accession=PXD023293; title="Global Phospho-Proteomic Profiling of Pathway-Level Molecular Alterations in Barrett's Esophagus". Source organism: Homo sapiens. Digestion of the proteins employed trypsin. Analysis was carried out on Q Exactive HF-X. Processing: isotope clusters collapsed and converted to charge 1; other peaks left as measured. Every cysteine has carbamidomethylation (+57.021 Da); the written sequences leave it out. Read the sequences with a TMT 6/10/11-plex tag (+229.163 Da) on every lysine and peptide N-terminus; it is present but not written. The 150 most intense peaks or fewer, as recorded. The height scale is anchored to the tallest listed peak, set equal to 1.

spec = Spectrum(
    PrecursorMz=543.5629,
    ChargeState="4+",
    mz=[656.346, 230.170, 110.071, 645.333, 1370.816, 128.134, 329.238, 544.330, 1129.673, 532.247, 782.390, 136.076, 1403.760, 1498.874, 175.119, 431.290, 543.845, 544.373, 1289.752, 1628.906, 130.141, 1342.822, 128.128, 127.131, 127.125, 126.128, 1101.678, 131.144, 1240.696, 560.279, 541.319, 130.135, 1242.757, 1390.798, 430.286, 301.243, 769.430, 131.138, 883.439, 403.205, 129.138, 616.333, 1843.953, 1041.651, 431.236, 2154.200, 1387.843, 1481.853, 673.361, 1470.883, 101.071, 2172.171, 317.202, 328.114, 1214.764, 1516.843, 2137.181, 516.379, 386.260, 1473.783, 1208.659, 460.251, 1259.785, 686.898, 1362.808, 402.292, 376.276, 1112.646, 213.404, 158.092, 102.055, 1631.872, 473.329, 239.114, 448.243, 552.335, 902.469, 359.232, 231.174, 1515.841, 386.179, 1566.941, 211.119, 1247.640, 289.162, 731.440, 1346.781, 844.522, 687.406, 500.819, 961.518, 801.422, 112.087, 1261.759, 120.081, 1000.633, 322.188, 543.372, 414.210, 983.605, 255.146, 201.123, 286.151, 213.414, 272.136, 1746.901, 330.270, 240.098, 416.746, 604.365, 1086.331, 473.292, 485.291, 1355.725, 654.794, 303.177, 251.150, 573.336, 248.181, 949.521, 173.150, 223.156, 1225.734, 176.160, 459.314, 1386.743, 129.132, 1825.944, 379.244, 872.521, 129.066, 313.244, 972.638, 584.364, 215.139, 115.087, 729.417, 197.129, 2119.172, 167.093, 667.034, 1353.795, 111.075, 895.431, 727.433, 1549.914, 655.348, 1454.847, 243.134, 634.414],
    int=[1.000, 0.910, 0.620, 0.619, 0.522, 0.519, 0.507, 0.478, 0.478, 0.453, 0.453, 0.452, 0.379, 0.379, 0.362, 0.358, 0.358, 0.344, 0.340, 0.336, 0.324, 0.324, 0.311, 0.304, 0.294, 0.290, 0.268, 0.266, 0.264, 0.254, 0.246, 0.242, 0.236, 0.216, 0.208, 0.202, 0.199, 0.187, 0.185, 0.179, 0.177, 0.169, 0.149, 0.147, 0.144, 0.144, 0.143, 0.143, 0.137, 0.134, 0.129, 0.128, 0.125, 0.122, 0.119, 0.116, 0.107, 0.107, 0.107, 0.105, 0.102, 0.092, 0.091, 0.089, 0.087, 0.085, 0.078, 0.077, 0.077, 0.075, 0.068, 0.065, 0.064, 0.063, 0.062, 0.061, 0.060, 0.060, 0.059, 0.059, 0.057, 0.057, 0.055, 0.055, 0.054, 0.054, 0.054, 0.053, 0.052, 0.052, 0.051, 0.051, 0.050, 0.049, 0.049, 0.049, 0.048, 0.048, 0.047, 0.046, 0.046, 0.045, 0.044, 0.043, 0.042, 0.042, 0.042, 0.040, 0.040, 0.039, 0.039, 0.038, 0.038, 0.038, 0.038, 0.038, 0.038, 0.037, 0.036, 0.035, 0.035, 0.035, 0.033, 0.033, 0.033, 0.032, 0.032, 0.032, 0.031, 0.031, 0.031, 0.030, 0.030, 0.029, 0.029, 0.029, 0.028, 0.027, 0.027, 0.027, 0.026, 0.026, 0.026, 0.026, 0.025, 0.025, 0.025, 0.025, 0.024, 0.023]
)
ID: RKQEELQQLEQQR
Estimated probability: 0.99
Mods: only the fixed ones | Theoretical neutral mass: 2170.2224 Da | Mass error: +0.0 ppm | Matched intensity: 38% | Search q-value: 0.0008 | Protein: Plectin (PLEC, Q15149) | Observed mass: 2170.222 Da
Assignments:
- 230.17: intact tag
- 1370.82: b7
- 128.13: reporter ion
- 1129.67: b5
- 1498.87: b8
- 175.12: y1
- 130.14: reporter ion
- 1342.82: a7
- 128.13: reporter ion
- 127.13: reporter ion
- 127.13: reporter ion
- 126.13: reporter ion
- 1101.68: a5
- 131.14: reporter ion
- 560.28: y4
- 130.14: reporter ion
- 1242.76: b6
- 131.14: reporter ion
- 129.14: reporter ion
- 431.24: y3
- 1481.85: b8-NH3
- 673.36: y5
- 1470.88: a8
- 101.07: Imm-Q
- 1214.76: a6
- 1112.65: b5-NH3
- 158.09: y1-NH3
- 102.06: Imm-E
- 231.17: intact tag 13C
- 500.82: b4++
- 801.42: y6
- 112.09: Imm-R-NH3
- 1000.63: b4
- 414.21: y3-NH3
- 983.61: b4-NH3
- 286.15: y2-NH3
- 303.18: y2
- 1225.73: b6-NH3
- 129.13: reporter ion
- 972.64: a4
- 1353.80: b7-NH3
- 655.35: y5-H2O